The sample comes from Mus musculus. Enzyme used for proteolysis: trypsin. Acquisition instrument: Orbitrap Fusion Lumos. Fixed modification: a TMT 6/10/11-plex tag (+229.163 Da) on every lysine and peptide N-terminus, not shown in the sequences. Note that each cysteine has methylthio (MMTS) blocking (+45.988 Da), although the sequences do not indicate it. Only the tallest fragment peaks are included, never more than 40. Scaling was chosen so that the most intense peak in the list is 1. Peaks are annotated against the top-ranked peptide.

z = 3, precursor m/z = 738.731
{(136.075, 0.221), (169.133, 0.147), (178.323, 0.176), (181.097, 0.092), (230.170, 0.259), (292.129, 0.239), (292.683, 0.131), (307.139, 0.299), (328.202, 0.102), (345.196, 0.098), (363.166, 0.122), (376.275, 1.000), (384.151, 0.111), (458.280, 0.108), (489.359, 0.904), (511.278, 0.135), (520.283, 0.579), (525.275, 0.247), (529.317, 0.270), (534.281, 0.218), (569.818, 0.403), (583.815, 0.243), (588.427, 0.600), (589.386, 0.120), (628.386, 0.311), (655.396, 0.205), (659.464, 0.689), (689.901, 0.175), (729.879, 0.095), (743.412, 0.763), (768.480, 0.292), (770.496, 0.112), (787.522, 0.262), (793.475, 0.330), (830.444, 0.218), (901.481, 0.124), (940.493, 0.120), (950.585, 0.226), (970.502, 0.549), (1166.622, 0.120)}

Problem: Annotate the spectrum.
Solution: {"immonium Y": 136.075, "cleaved tag": 230.170, "int(YQ)": 292.129, "b1": 345.196, "int(YQA)": 363.166, "y1": 376.275, "b2": 458.280, "y2": 489.359, "b3": 529.317, "y3": 588.427, "b4": 628.386, "y4": 659.464, "b5": 743.412, "y5-NH3": 770.496, "y5": 787.522, "b6": 830.444, "b7": 901.481, "y6": 950.585, "b8-H3PO4": 970.502, "b10-H3PO4": 1166.622}

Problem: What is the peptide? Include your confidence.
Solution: DLAVDSAS(ph)PVYQAVIK (confidence 0.99)

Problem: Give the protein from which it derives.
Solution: LIM domain-binding protein 3 (Ldb3, Q9JKS4), residues 233 to 248.

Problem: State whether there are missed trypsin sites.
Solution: There are none.